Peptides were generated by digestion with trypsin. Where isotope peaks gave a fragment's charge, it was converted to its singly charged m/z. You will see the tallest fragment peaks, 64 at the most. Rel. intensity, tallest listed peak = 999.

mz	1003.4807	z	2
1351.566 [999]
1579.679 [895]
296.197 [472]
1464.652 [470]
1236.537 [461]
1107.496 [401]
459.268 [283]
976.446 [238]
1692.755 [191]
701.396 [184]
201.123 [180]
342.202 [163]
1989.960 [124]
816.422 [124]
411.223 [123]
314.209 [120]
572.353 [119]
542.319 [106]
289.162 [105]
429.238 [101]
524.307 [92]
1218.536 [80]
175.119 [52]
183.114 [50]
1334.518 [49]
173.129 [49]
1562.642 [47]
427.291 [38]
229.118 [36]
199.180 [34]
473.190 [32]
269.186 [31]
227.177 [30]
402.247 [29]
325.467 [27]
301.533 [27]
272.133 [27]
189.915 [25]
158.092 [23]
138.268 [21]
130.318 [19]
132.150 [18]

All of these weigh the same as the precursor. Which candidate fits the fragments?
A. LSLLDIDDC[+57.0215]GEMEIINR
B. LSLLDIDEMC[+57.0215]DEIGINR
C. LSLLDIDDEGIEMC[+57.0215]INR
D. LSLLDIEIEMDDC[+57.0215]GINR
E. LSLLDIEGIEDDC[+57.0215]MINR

(B)

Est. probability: 0.99
Explained peaks:
1351.566,y11
1579.679,y13
296.197,b3-H2O
1464.652,y12
1236.537,y10
1107.496,y9
459.268,y4
976.446,y8
1692.755,y14
701.396,y6
201.123,b2
342.202,LLD internal
816.422,y7
314.209,b3
572.353,y5
542.319,b5
289.162,y2
429.238,SLLD internal
524.307,b5-H2O
1218.536,y10-H2O
175.119,y1
183.114,b2-H2O
173.129,a2
1562.642,y13-NH3
427.291,b4
229.118,LD internal
199.180,LL-CO internal
473.190,DIDE internal
227.177,LL internal
402.247,y3
272.133,y2-NH3
158.092,y1-NH3